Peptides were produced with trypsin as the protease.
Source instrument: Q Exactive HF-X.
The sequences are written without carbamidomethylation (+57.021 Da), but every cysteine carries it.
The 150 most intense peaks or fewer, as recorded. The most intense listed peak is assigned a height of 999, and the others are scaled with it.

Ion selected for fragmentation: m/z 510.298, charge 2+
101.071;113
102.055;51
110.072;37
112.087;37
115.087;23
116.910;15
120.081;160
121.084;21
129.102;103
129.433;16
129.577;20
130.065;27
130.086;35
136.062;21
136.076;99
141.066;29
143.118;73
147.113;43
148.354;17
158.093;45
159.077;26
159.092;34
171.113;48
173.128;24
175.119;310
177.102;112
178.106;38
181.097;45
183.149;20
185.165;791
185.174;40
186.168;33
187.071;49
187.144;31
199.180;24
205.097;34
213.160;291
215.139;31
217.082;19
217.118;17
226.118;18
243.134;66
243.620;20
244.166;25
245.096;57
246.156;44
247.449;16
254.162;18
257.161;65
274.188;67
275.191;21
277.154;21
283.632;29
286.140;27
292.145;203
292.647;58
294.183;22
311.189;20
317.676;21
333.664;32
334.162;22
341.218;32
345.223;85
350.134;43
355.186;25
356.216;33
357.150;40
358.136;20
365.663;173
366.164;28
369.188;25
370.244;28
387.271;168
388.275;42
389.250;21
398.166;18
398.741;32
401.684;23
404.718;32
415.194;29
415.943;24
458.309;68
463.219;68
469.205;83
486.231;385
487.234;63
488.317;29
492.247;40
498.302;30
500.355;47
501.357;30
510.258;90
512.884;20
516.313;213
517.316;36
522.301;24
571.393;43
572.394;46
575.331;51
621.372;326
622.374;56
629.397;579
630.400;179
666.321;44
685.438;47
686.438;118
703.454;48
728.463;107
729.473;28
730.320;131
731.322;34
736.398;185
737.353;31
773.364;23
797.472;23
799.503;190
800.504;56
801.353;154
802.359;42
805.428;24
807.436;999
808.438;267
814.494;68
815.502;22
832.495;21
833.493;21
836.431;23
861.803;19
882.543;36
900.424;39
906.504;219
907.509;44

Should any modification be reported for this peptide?
No, none.

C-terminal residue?
Residue: arginine (R).

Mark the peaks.
807.436	y7
185.165	a2
621.372	y5
175.119	y1
213.160	b2
808.438	y7 13C
906.504	y8
736.398	y6
136.076	imm. Y
345.223	y3
458.309	y4
463.219	internal ADYL
622.374	y5 13C
158.093	y1-NH3
246.156	y2
907.509	y8 13C
350.134	internal ADY
112.087	imm. R-NH3
186.168	a2 13C
286.140	internal VAD
311.189	y5^2+

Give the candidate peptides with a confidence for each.
IVADYLVAR
Confidence in the match: high
Likely interfering peptide: KGDNAPM[+15.9949]AVIELVR (3+, m/z 510.28): y2 274.188, y3 387.271, b4 415.194, b5 486.231, y4 516.313, y5 629.397, y6 728.463, b7 730.320, y7 799.503, b8 801.353, b9 900.424